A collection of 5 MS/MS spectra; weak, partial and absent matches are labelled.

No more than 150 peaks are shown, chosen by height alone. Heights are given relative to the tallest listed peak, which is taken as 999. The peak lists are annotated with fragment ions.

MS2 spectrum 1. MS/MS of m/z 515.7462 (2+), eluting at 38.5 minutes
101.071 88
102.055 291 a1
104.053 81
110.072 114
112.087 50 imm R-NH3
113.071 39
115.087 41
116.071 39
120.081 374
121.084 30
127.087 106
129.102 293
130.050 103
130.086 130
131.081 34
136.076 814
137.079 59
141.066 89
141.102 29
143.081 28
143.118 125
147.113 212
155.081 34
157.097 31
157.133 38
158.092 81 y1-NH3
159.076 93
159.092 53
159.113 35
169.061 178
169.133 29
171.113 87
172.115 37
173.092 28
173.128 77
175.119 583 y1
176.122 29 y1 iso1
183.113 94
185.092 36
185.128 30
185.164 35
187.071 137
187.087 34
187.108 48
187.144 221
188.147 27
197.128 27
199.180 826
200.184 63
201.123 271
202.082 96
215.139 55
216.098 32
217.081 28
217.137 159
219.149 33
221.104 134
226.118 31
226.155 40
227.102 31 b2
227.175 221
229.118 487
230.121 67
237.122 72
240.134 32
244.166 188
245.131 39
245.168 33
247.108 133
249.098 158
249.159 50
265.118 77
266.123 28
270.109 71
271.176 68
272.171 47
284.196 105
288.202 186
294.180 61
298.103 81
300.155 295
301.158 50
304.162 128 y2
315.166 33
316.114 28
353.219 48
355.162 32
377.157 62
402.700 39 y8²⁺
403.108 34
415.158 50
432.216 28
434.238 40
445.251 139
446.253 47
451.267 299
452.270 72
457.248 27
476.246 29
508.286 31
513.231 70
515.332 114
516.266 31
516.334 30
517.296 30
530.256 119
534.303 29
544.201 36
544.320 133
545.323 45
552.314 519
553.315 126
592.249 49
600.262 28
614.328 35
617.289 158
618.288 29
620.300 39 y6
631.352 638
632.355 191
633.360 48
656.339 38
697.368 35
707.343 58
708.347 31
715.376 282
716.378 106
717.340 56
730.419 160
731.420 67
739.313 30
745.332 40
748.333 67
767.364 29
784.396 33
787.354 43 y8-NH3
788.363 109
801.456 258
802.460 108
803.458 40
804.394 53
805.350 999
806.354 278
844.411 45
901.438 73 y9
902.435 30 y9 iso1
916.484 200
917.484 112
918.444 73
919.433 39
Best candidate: EPSPSAGTER - more likely than not, 70% or none of these - less likely, 30%

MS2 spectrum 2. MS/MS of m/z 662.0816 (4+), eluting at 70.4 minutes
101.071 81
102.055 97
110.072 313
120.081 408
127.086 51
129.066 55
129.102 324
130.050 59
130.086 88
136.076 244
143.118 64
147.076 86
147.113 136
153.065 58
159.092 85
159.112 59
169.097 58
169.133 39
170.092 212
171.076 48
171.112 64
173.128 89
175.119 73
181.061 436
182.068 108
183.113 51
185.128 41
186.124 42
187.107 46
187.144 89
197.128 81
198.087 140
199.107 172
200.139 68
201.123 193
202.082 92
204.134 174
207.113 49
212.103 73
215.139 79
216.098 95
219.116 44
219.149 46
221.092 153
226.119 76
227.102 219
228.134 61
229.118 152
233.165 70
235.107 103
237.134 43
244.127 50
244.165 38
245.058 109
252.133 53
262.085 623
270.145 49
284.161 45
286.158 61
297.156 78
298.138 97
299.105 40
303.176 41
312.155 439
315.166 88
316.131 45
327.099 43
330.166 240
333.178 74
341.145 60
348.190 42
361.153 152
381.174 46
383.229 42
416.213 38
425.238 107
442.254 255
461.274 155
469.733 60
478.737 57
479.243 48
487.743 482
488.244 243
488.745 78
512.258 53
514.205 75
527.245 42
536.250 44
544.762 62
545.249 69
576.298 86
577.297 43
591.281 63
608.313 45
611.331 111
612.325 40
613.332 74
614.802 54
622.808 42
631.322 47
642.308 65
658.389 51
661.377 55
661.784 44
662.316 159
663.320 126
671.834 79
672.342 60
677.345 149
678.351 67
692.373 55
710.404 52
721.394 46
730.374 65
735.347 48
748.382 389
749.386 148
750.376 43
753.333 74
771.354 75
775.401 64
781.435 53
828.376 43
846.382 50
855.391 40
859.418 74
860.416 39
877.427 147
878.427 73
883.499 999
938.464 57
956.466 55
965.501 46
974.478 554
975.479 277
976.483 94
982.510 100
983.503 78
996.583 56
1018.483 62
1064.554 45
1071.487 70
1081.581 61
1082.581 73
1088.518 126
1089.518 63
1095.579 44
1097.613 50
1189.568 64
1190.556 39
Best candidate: not identified

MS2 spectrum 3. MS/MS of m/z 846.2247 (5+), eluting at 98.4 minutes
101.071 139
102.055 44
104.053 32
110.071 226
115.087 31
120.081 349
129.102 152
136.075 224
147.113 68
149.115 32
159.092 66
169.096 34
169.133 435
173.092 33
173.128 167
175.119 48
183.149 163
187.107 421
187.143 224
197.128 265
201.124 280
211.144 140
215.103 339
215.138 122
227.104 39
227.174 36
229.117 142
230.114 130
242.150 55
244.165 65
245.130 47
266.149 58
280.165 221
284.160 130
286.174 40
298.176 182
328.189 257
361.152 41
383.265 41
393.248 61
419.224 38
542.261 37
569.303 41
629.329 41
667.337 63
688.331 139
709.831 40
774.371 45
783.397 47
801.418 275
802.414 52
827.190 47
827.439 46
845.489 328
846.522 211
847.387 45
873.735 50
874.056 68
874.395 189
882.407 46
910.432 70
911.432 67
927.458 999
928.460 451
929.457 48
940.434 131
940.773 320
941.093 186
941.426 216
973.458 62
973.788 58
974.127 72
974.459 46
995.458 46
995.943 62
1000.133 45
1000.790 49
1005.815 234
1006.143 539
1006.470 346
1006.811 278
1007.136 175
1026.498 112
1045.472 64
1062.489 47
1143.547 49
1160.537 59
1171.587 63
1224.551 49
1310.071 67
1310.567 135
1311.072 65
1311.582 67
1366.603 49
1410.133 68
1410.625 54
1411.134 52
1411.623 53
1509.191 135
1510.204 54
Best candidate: none found

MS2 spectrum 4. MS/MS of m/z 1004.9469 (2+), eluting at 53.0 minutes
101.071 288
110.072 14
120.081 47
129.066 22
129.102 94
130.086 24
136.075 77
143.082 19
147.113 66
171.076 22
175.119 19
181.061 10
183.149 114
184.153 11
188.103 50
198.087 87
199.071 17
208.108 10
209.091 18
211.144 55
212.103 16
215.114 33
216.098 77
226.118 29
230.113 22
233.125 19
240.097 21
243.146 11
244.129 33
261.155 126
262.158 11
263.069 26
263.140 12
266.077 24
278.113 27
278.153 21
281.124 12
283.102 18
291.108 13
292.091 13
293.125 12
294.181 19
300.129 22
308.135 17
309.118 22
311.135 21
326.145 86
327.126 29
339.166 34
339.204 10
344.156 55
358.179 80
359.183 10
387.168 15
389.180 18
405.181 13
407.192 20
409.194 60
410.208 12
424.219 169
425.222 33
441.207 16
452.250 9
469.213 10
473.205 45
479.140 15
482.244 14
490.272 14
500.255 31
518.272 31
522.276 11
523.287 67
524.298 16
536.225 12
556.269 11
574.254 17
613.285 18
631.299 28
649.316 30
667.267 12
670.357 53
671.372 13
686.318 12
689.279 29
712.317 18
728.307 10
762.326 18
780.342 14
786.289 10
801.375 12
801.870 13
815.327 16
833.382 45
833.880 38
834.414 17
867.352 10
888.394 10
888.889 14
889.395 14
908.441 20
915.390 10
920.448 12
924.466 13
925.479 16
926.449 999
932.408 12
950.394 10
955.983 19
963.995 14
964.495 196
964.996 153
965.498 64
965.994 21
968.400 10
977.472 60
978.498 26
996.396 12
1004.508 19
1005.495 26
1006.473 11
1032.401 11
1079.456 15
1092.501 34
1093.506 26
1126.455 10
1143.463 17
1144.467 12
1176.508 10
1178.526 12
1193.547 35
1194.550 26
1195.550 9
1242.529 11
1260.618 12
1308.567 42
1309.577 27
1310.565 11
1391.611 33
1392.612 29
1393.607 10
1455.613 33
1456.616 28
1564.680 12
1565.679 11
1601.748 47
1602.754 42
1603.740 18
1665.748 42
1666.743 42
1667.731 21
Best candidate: not identified

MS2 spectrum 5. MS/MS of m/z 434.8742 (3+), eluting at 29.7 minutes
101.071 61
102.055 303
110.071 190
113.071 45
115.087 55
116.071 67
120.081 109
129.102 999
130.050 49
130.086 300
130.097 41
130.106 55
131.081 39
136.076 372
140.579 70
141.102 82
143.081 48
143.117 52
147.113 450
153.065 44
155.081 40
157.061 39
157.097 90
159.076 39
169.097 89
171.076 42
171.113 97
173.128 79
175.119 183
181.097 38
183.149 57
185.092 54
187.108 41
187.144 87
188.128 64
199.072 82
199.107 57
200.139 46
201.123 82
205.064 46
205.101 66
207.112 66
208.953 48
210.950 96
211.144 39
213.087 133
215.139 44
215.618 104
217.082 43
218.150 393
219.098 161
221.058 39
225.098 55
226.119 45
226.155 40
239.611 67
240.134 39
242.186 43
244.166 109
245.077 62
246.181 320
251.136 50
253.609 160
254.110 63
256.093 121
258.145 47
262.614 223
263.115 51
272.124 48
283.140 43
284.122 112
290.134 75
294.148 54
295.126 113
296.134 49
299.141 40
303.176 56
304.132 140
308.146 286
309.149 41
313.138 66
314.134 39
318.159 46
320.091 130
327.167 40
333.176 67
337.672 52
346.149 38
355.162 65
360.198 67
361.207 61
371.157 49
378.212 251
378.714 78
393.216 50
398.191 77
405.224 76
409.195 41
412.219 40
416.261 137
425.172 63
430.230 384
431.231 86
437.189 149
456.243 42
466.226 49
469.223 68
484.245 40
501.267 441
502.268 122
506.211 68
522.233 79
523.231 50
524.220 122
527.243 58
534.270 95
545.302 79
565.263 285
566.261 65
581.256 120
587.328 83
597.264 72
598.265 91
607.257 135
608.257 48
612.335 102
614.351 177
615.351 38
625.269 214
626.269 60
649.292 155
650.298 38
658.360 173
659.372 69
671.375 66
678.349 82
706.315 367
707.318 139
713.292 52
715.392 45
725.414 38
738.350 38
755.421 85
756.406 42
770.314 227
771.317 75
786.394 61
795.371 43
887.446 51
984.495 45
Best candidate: unidentified

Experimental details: The sample originates from Drosophila melanogaster. The proteins were cleaved with trypsin. Data were collected with HCD fragmentation on Q Exactive.